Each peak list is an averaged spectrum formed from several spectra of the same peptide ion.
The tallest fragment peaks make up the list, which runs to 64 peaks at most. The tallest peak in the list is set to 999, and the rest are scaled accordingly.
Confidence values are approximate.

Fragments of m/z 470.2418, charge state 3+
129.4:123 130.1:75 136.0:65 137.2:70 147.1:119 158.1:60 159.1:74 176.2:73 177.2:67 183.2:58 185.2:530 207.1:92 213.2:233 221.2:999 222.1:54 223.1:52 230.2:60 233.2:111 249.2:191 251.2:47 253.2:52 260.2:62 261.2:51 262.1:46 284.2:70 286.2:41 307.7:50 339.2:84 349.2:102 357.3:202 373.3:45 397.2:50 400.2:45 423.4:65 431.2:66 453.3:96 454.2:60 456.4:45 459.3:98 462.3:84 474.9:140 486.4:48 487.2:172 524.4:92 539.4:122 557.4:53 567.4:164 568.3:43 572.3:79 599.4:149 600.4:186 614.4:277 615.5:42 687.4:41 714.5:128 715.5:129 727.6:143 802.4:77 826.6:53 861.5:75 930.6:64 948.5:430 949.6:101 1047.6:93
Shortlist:
1. TFIVSFDHISDK | 99%
Calculated monoisotopic mass: 1407.7034 Da
Intensity explained: 35%
Cleavages seen: 9 of 11
Order taken from the database: T1-F2, S10-D11
Matched peaks: y1 = 147.1 | a2 = 221.2 | b2 = 249.2 | b6-H2O^2+ = 339.2 | y3 = 349.2 | y4 = 462.3 | y9^2+ = 524.4 | y5 = 599.4 | y6 = 714.5 | y7 = 861.5 | y8 = 948.5 | y8 M+1 = 949.6 | y9 = 1047.6

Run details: The biological source of the sample is Zea mays. Peptide fragmentation: HCD. The fragment scans are low resolution (about ±0.5 m/z).